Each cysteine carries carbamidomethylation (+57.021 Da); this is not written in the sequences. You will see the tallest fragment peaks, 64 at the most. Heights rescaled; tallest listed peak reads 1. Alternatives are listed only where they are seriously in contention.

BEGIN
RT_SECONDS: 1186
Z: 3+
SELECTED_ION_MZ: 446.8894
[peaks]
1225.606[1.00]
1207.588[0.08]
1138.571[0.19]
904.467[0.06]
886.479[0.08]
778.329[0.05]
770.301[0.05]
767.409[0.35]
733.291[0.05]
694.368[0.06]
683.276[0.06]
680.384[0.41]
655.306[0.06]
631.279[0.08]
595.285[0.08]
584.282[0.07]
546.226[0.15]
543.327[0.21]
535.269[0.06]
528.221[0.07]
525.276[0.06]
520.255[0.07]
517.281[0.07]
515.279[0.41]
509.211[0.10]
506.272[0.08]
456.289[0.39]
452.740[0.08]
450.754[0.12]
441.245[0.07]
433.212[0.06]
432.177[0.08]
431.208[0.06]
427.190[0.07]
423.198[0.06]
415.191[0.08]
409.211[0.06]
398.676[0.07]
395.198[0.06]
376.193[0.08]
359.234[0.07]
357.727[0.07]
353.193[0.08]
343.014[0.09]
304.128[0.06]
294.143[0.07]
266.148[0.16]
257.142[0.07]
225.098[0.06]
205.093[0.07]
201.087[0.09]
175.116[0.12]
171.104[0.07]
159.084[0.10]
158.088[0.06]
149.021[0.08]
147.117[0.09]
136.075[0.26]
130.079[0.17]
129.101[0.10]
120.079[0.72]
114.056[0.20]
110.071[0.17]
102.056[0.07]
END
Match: (ac)-ASSFHSHSPAIR
ID confidence: almost certain, 99%
Modifications: acetylation on the N-terminus
Elemental formula: C58H87N19O18
Precursor error: -1.0 ppm
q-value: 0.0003
Protein: Oxoglutarate/iron-dependent dioxygenase (E5676_scaffold332G00120, A0A5D3CFM7)
Location: 2-13
Organism: Cucumis melo
Measured neutral mass: 1337.646 Da
Marked peaks: 175.116 is y1 | 359.234 is y3 | 456.289 is y4 | 543.327 is y5 | 680.384 is y6 | 767.409 is y7 | 904.467 is y8 | 452.740 is y8^2 | 1138.571 is y10 | 1225.606 is y11 | 114.056 is b1 | 201.087 is b2 | 398.676 is b7^2 | 886.479 is y8-H2O | 1207.588 is y11-H2O | 778.329 is b7-H2O | 225.098 is int HS | 110.071 is imm H | 120.079 is imm F

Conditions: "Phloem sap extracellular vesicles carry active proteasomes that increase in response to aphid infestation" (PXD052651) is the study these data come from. The sample comes from Cucumis melo var. momordica. Phloem sap EVs purified, processed by automated SP3 on carboxylate magnetic beads, trypsin digested; nanoLC C18 60 min gradient on TripleTOF 6600plus, data-dependent acquisition. The protease here was trypsin. The mass spectrometer used for acquisition was TripleTOF 5600.